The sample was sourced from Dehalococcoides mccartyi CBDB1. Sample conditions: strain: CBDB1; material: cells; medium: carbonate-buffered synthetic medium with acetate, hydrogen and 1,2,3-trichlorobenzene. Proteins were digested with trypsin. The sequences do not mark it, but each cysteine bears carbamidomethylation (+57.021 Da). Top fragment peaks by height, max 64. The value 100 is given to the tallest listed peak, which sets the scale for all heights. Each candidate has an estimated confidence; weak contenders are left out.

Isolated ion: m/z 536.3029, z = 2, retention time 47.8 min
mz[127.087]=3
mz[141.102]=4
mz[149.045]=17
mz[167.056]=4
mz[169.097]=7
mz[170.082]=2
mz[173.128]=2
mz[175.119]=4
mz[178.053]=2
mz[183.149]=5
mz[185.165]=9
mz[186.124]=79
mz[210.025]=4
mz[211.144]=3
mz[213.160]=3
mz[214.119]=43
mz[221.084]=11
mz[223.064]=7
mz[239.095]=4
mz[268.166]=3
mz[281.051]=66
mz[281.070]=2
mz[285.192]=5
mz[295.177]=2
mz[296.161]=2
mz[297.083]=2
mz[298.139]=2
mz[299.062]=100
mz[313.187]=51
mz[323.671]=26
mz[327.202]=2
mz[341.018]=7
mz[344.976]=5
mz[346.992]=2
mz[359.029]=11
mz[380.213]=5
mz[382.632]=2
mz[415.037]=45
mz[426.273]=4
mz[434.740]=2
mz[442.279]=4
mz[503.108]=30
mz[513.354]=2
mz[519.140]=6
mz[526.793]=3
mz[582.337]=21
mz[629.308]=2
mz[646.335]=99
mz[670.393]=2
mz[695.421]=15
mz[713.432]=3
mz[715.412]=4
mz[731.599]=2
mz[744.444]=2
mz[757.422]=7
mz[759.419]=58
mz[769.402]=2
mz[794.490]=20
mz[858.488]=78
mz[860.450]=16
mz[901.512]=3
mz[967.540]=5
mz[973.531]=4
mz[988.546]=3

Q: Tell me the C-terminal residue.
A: Arginine, written R.

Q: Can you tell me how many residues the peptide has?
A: 9 residues long.

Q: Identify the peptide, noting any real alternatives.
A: NVVLPIM(ox)NR
Chance of being right: 99%

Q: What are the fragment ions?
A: 175.119 y1 +R | 646.335 y5 | 323.671 y5(2+) | 759.419 y6 +L | 380.213 y6(2+) | 858.488 y7 +V | 214.119 b2 +NV | 313.187 b3 +V | 426.273 b4 +L | 582.337 y5-CH4SO | 629.308 y5-NH3 | 695.421 y6-CH4SO | 794.490 y7-CH4SO | 295.177 b3-H2O | 296.161 b3-NH3 | 186.124 a2 | 285.192 a3 | 183.149 int LP-CO | 185.165 int VL-CO | 211.144 int LP | 213.160 int VL

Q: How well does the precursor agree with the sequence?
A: Theoretical m/z = 536.3026, thus error = +0.6 ppm.

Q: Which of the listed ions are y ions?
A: y1, y5, y6 and y7.

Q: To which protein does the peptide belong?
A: Valine--tRNA ligase (valS, Q3ZZG9), residues 251 to 259.

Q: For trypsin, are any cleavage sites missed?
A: No, none.